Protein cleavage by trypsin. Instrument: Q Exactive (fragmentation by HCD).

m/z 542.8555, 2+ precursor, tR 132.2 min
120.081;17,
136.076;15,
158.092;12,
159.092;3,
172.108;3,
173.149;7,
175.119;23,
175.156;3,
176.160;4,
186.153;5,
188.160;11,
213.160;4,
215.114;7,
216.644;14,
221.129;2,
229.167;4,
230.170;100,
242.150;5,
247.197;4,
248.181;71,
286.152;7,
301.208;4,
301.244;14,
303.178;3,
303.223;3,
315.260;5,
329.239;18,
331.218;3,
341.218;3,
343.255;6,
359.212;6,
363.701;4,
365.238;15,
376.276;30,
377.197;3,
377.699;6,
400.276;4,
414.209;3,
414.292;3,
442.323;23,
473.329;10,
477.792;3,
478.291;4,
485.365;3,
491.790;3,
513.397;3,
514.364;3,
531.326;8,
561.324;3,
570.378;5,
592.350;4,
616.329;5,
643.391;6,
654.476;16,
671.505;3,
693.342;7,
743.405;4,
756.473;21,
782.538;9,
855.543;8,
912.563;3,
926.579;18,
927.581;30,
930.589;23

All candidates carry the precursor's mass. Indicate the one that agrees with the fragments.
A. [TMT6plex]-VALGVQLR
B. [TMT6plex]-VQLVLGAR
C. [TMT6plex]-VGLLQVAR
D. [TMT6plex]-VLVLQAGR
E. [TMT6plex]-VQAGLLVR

D ([TMT6plex]-VLVLQAGR). Series b and y, matched ions: 5 for A, 6 for B, 3 for C, 8 for D and 3 for E.

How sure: 98%
Peak assignments: {"tag ion": 230.170, "b2": 442.323, "y1": 175.119, "y7": 756.473, "b1": 329.239, "b4": 654.476, "a1": 301.244, "y1-NH3": 158.092, "b5": 782.538, "y2-NH3": 215.114, "y3-NH3": 286.152, "y6": 643.391, "y3": 303.178, "y4-NH3": 414.209, "internal-VLQ": 341.218, "a3": 513.397}